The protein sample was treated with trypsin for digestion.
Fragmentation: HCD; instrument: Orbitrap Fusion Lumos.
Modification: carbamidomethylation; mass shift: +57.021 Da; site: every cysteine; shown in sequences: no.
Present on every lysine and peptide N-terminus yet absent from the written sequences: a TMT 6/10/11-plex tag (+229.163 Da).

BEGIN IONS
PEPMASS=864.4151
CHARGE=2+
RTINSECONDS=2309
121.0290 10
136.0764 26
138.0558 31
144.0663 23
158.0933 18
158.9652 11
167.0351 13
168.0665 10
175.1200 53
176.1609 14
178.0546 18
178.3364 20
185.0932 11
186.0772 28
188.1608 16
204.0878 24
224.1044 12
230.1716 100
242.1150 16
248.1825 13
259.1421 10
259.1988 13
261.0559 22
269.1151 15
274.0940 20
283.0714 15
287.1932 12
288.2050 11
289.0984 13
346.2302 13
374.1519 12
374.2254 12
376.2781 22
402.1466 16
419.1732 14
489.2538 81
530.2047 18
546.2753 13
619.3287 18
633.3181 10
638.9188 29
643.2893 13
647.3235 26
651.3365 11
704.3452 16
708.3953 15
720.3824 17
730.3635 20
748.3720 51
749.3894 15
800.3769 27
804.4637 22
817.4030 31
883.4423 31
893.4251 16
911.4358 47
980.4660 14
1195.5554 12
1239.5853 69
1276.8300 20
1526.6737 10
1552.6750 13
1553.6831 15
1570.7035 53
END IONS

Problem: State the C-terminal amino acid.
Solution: It is arginine (R).

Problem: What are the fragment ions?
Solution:
y1 175.1200
y2 288.2050
y5 633.3181
y7 817.4030
y8 980.4660
y11 1239.5853
b1 287.1932
b2 374.2254
b3 489.2538
b4 546.2753
b5 647.3235
b6 748.3720
b7 911.4358
y1-NH3 158.0933
y7-NH3 800.3769
b6-H2O 730.3635
b7-H2O 893.4251
a1 259.1988
a2 346.2302
a5 619.3287
a7 883.4423
internal PS 185.0932
internal PSG-H2O 224.1044
internal PSG 242.1150
internal CQ 289.0984
internal PSGC 402.1466
internal PSGCQ 530.2047
internal PSGCQL 643.2893
Imm-Y 136.0764
whole tag 230.1716

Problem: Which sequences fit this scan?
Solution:
1. GSDGTTYPSGCQLR, probability 99%

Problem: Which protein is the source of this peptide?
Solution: Insulin-like growth factor-binding protein 7 (IGFBP7, Q16270, Homo sapiens), residues 121 to 134.

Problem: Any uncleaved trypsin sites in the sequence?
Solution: No, none.

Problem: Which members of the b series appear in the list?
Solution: b1, b2, b3, b4, b5, b6 and b7.

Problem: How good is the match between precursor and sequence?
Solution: Error +0.5 ppm vs. calculated m/z 864.4146.